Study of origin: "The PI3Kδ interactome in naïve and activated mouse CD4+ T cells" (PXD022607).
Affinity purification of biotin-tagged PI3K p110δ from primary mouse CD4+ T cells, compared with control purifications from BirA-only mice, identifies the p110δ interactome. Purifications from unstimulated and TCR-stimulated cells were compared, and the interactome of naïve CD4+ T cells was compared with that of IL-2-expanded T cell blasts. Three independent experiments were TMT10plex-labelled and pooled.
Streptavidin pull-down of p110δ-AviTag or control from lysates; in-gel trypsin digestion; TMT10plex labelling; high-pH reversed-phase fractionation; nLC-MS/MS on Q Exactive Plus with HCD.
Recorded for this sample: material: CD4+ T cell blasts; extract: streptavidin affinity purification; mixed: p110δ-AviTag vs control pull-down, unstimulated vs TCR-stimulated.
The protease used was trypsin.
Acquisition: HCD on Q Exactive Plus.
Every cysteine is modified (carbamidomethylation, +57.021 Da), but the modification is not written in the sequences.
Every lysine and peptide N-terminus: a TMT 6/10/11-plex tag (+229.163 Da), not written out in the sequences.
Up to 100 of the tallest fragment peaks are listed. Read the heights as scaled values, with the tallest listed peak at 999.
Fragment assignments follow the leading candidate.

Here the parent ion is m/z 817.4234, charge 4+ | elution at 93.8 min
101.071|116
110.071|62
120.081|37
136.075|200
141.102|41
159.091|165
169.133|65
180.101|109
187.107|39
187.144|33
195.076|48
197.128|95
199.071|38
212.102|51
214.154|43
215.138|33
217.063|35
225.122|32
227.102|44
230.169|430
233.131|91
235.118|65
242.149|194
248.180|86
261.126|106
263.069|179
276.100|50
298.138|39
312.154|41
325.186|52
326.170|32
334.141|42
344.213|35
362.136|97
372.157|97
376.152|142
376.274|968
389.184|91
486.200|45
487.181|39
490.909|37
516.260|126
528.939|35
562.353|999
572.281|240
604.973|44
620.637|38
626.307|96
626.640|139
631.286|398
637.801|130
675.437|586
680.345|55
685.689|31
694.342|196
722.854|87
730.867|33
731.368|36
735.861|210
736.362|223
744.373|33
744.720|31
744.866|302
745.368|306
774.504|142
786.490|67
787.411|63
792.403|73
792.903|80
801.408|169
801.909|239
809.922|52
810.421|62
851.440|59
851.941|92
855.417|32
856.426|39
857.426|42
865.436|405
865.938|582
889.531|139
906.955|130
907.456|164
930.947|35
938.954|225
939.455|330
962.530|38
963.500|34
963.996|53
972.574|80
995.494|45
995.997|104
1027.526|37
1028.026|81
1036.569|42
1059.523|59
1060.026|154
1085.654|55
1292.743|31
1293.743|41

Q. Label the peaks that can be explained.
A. 376.274 -> y1, 562.353 -> y2, 675.437 -> y3, 774.504 -> y4, 889.531 -> y5, 1036.569 -> y6, 344.213 -> b1, 516.260 -> b3, 631.286 -> b4, 744.373 -> b5, 572.281 -> b8++, 637.801 -> b9++, 694.342 -> b10++, 744.866 -> b11++, 801.408 -> b12++, 865.436 -> b13++, 938.954 -> b14++, 995.494 -> b15++, 1059.523 -> b16++, 972.574 -> y6-CH4SO, 1085.654 -> y7-CH4SO, 735.861 -> b11-H2O++, 792.403 -> b12-H2O++, 856.426 -> b13-H2O++, 187.144 -> internal-LT-CO, 197.128 -> internal-LT-H2O, 214.154 -> internal-LQ-CO, 215.138 -> internal-LT, 233.131 -> internal-M(+15.99)I-CO, 242.149 -> internal-LQ, 261.126 -> internal-M(+15.99)I, 263.069 -> internal-M(+15.99)D, 276.100 -> internal-QM(+15.99), 362.136 -> internal-M(+15.99)DV, 376.152 -> internal-LM(+15.99)D, 389.184 -> internal-LQM(+15.99), 101.071 -> immonium Q, 159.091 -> immonium W, 230.169 -> whole tag, 736.362 -> b11-H2O++ isotope, 745.368 -> b11++ isotope, 792.903 -> b12-H2O++ isotope, 801.909 -> b12++ isotope, 865.938 -> b13++ isotope, 939.455 -> b14++ isotope, 995.997 -> b15++ isotope

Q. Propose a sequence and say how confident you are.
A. NGDDLRQDMLTLQM(+15.99)IQLM(+15.99)DVLWK, very high

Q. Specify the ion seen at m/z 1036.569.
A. m/z 1036.569 is identified as y6, representing the last 6 residues (MDVLWK), charge 1+.